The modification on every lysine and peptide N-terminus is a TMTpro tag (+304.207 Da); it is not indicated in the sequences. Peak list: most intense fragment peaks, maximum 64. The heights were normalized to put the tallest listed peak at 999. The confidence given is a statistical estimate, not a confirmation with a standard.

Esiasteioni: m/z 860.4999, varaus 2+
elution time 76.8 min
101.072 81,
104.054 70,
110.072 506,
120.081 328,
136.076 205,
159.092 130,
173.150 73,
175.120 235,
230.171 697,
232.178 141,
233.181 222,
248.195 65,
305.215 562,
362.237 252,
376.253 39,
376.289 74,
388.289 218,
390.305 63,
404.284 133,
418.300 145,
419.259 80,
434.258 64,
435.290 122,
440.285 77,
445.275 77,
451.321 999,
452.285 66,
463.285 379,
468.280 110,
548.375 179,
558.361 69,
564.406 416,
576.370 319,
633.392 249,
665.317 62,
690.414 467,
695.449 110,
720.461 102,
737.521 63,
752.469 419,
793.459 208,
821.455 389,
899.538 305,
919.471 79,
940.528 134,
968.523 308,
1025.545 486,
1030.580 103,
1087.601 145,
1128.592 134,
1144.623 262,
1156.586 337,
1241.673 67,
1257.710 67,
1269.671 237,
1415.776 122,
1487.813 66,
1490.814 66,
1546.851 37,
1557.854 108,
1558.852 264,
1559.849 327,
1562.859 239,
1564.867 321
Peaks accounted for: [(451.321, "y1"), (564.406, "y2"), (695.449, "y3"), (752.469, "y4"), (899.538, "y5"), (1030.580, "y6"), (1087.601, "y7"), (1144.623, "y8"), (1257.710, "y9"), (362.237, "b1"), (463.285, "b2"), (576.370, "b3"), (633.392, "b4"), (690.414, "b5"), (821.455, "b6"), (968.523, "b7"), (1025.545, "b8"), (1156.586, "b9"), (1269.671, "b10"), (445.275, "b2-H2O"), (558.361, "b3-H2O"), (435.290, "a2"), (548.375, "a3"), (793.459, "a6"), (940.528, "a7"), (1128.592, "a9"), (1241.673, "a10"), (104.054, "M immonium"), (120.081, "F immonium"), (305.215, "intact tag")]
Interpretation: GTLGGMFGMLK
How sure: confident
Modifications: only the fixed ones; Calculated mass: 1718.9709 Da; Bonds covered: 10 of 10; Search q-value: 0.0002; Taxon: Mus musculus; Residues the ladder does not order: none

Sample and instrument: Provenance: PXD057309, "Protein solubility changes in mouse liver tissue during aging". The specimen is from Mus musculus. The study examines how protein solubility changes in mouse liver with age, profiling soluble and insoluble (insolubilome) protein fractions. Liver tissue fractions from mice of different ages were TMT 18-plex labelled, pooled and fractionated, so each run holds all conditions. Recorded for this sample: run type: fraction series; material: liver; fraction: 22. Proteolysis was carried out with trypsin. The measurements used Orbitrap Exploris 480 as the mass spectrometer and HCD for fragmentation.